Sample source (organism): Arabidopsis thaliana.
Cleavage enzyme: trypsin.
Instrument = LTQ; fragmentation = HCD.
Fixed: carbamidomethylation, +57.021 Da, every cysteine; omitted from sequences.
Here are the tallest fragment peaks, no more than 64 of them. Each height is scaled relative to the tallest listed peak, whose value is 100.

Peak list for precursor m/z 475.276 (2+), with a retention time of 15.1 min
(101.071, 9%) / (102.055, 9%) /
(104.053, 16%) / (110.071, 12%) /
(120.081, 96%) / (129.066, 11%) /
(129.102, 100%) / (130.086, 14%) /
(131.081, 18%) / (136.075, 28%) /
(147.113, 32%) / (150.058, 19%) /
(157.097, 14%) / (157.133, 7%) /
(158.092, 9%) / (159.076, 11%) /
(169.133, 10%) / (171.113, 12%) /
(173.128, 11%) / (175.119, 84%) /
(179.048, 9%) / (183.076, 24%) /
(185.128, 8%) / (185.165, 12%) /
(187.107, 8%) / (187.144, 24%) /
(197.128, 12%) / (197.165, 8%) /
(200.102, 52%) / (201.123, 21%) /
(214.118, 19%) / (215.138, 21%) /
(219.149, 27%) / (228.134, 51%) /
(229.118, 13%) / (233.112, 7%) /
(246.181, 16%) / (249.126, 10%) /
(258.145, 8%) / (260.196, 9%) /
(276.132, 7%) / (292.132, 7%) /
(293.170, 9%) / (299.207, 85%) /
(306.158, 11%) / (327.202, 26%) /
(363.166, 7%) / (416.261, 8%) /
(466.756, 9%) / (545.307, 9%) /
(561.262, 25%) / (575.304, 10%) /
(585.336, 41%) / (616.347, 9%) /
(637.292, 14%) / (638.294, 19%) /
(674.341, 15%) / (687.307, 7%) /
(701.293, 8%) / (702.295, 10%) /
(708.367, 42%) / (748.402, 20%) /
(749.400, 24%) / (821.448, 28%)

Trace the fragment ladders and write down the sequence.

The precursor ion at m/z 475.276 carries charge 2+, so its neutral mass is 948.537 Da.

From the C-terminus, the y series, with water plus one proton (19.018) as its origin:
y1 175.119: +156.101 = R
y(n) 416.261: +241.142 = a mass that would fit L/I + Q
y(n) 545.307: +129.046 = E
y(n) 708.367: +163.060 = Y
y(n) 821.448: +113.081 = L/I
Difference between MH+ and the last y ion: 128.10 = K

These singly charged ions give only part of the sequence: KLYE{241.142}R. L = Leu or Ile.

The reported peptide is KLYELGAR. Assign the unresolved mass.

LGA weighs 241.143, for the gap of 241.142.
Its calculated mass is 948.539 Da, and the precursor gives 948.537.

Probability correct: 99%
Annotation: 175.12 is y1 | 708.37 is y6 | 136.08 is imm Y | 821.45 is y7 | 545.31 is y5 | 158.09 is y1-NH3 | 102.06 is imm E | 416.26 is y4